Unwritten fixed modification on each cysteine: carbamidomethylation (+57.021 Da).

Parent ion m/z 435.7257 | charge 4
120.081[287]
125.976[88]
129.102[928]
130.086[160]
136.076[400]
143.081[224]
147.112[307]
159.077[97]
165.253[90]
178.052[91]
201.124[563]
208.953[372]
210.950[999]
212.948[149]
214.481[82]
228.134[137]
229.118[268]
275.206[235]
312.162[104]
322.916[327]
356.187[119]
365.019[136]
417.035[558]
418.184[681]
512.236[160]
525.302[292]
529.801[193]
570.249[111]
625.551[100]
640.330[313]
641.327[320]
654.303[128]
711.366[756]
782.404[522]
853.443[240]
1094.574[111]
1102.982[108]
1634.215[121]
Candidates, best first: {"VEESKNLSAAADSYKK": "99%"}
PTMs: none | Monoisotopic mass: 1738.8737 Da | Precursor mass error: -0.0 ppm | Intensity explained: 47% | Backbone bonds with an ion: 8 of 15 | From protein: Tetratricopeptide repeat-containing protein (SAMN05444388_105333, A0A1M5PDG3) | Residues: 78-93 | Protein's organism: Flavobacterium johnsoniae | Neutral mass: 1738.874 Da | Residues the ladder does not order: V1-E2, E3-S8, S13-Y14
Ions assigned:
120.081[287] none
125.976[88] none
129.102[928] y1-H2O
130.086[160] y1-NH3
136.076[400] Y immonium
143.081[224] none
147.112[307] y1
159.077[97] none
165.253[90] none
178.052[91] none
201.124[563] a2
208.953[372] none
210.950[999] none
212.948[149] none
214.481[82] none
228.134[137] none
229.118[268] b2
275.206[235] y2
312.162[104] none
322.916[327] none
356.187[119] y6++
365.019[136] none
417.035[558] none
418.184[681] none
512.236[160] none
525.302[292] y4
529.801[193] none
570.249[111] none
625.551[100] none
640.330[313] y5
641.327[320] none
654.303[128] none
711.366[756] y6
782.404[522] y7
853.443[240] y8
1094.574[111] none
1102.982[108] none
1634.215[121] none

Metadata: This one is from Flavobacterium johnsoniae. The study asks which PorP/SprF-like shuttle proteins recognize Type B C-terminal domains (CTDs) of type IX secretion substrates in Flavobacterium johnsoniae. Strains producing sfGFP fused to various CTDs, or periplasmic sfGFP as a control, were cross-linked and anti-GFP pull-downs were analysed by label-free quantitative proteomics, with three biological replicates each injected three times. Sample conditions: strain: CJ1827 (streptomycin-resistant derivative of ATCC 17061); material: cell lysate; medium: Casitone Yeast Extract (CYE); extract: anti-GFP co-immunoprecipitation after DSSO cross-linking. The proteins were cleaved with trypsin. The data come from Q Exactive Plus. Fragments with a clear isotope pattern were recalculated as singly charged ions.